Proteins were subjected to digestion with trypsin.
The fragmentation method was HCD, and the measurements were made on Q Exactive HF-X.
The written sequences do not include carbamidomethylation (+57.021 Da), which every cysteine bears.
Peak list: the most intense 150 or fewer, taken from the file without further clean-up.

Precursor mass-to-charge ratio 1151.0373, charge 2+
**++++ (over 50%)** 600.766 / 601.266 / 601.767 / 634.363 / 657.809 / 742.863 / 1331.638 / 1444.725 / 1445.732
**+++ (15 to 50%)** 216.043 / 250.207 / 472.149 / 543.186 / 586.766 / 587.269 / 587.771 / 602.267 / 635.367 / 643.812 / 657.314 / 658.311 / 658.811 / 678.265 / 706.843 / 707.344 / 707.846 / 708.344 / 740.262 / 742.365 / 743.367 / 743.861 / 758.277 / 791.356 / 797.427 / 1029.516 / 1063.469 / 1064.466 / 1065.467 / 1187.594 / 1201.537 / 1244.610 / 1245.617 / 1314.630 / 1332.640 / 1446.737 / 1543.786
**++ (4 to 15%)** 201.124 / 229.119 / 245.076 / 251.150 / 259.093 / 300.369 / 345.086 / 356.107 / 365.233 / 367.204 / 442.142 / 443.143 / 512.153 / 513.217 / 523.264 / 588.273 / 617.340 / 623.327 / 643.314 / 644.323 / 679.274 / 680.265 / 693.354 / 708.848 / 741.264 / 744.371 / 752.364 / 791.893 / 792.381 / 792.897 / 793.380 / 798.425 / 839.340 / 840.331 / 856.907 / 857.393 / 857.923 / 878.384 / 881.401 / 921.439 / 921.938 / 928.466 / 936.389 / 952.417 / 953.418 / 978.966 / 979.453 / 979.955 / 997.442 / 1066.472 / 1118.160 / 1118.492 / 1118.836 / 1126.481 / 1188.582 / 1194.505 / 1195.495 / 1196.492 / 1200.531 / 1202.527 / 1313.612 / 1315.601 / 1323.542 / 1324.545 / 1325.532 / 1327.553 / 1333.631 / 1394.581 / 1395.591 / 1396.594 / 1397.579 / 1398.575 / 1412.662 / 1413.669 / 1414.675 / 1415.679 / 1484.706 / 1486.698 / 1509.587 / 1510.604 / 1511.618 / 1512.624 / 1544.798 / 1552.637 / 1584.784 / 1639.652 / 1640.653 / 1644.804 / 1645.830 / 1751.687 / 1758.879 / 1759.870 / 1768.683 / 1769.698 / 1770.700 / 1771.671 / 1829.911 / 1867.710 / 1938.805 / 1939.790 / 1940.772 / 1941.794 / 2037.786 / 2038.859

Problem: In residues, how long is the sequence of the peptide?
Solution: A total of 21 residues.

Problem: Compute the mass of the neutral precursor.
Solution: Result 2300.060 Da; calc: (m/z − 1.00728) × 2.

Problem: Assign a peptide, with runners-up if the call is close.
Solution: DLY(ph)ANTVLSGGTTMYPGIADR(+6)
Confidence: 0.99

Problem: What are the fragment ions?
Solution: y3 +ADR(+6) = 367.204; y6 +PGI = 634.363; y7 +Y = 797.427; y8 +M = 928.466; y9 +T = 1029.516; y11 +GT = 1187.594; y12 +G = 1244.610; y13 +S = 1331.638; y14 +L = 1444.725; y15 +V = 1543.786; y17 +NT = 1758.879; y18 +A = 1829.911; b2 +DL = 229.119; b3 +Y(ph) = 472.149; b4 +A = 543.186; b6 +NT = 758.277; y6-NH3 = 617.340; y13-H2O^2+ = 657.314; y13-NH3^2+ = 657.809; b6-H2O = 740.262; b7-H2O = 839.340; b8-H2O = 952.417; a2 = 201.124; imm Y(ph) = 216.043; y6 isotope = 635.367; y13-NH3^2+ isotope = 658.311; y13-NH3^2+ 2nd isotope = 658.811; b6-H2O isotope = 741.264; y7 isotope = 798.425; y12 isotope = 1245.617; y13 isotope = 1332.640; y14 isotope = 1445.732; y14 2nd isotope = 1446.737; y15 isotope = 1544.798; y17 isotope = 1759.870

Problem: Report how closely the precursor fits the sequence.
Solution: Since the calculated m/z is 1151.0318, the error works out to +4.7 ppm.

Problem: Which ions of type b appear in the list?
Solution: b2, b3, b4 and b6.

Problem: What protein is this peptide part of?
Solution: Actin, cytoplasmic 2 (ACTG1, P63261), residues 292 to 312; number of other genes with the same peptide: 1.

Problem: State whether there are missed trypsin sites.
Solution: Zero missed sites.